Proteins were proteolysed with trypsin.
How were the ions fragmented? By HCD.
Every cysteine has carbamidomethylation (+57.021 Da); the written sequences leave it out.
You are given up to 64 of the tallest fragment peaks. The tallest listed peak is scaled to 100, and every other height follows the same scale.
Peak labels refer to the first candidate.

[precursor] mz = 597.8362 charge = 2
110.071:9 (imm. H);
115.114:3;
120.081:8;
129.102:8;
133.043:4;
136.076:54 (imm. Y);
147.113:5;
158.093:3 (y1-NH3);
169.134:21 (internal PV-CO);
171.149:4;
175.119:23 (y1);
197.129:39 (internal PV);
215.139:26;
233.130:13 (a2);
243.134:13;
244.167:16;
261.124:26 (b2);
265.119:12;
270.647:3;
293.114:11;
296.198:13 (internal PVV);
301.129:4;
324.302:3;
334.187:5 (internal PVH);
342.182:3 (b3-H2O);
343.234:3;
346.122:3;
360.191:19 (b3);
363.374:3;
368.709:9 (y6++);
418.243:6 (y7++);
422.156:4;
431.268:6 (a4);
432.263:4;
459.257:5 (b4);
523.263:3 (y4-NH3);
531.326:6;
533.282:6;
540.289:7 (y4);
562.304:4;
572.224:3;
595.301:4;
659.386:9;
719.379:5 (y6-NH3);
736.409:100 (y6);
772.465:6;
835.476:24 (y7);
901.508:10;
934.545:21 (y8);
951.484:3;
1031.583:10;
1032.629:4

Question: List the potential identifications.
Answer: YPVVPVHLDR
Est. probability: 99%

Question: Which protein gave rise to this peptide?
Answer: Non-secretory ribonuclease (RNASE2, P10153), residues 150 to 159.

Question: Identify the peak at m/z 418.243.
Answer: Assignment for m/z 418.243: y7++, i.e. the last 7 residues (VPVHLDR), charge 2+.

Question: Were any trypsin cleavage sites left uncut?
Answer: There are none.

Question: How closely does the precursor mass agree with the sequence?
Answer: The expected m/z is 597.8351, making the error +1.8 ppm.